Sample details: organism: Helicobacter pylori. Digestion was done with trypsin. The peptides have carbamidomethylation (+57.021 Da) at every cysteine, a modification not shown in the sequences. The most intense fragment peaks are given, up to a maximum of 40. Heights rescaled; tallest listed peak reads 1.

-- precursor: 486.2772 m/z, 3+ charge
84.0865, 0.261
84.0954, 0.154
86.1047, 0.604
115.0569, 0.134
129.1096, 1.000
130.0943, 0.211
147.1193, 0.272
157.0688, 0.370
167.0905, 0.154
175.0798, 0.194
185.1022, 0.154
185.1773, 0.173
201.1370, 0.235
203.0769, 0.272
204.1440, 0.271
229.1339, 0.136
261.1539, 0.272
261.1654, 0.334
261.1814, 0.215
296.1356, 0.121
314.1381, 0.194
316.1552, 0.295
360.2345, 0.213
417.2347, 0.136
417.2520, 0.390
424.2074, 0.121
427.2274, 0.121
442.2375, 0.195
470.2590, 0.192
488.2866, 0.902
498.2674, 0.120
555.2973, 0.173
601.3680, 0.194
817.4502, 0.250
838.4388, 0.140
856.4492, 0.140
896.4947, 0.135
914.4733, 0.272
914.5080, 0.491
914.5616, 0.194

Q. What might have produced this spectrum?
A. SDIVKPSELAGVGGK, confident, 99%

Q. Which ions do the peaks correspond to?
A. y_3 at 261.1539, y_4 at 360.2345, y_5 at 417.2520, y_6 at 488.2866, y_7 at 601.3680, y_9 at 817.4502, y_10 at 914.5080, b_3 at 316.1552, b_8 at 856.4492, y_10-H2O at 896.4947, b_8-H2O at 838.4388, int PSE at 314.1381, int KPSE at 442.2375

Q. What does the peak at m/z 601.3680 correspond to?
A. That's y_7 at m/z 601.3680, in other words the last 7 residues (LAGVGGK), charge 1+.